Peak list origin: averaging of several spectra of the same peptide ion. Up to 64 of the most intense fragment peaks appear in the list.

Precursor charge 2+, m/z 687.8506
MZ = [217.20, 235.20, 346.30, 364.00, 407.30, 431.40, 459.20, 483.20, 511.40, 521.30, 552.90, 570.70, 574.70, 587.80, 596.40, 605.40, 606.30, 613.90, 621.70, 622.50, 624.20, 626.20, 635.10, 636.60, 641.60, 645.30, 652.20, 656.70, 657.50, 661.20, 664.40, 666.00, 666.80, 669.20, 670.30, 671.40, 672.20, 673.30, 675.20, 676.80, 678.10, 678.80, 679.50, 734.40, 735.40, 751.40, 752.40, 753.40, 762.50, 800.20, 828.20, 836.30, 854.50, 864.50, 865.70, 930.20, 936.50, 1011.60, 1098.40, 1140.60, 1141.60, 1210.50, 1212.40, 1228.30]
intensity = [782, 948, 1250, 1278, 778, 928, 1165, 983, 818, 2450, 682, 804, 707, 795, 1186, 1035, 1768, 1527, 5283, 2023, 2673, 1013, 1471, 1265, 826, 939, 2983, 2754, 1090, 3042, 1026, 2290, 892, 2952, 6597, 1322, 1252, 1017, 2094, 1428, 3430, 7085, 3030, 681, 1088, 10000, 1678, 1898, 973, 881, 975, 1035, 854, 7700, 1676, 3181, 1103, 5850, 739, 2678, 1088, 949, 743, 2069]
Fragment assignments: [(407.30, "y3"), (521.30, "y4"), (751.40, "y6"), (864.50, "y7"), (1011.60, "y8"), (1140.60, "y9"), (235.20, "b2"), (624.20, "b5"), (753.40, "b6"), (854.50, "b7"), (734.40, "y6-NH3"), (217.20, "b2-H2O"), (606.30, "b5-H2O"), (735.40, "b6-H2O"), (836.30, "b7-H2O"), (1098.40, "b9-NH3"), (483.20, "a4"), (605.40, "y5-NH3 or y10-H2O^2"), (678.80, "parent-H2O^2"), (752.40, "y6 13C"), (1141.60, "y9 13C")]
Leading candidate: FSEFLETNFLK
Est. probability: 99%
PTMs: none | Formula: C66H95N13O19 | Cleavages seen: 7 of 10 | Source protein: Exocyst complex component sec10 (sec10, O13705) | Location: 204-214 | Residues the ladder does not order: F1-S2, F9-K11

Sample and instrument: Biological source: Schizosaccharomyces pombe. MS2 fragmentation method: CID. Low-resolution MS/MS; allow 0.5 m/z on fragment masses.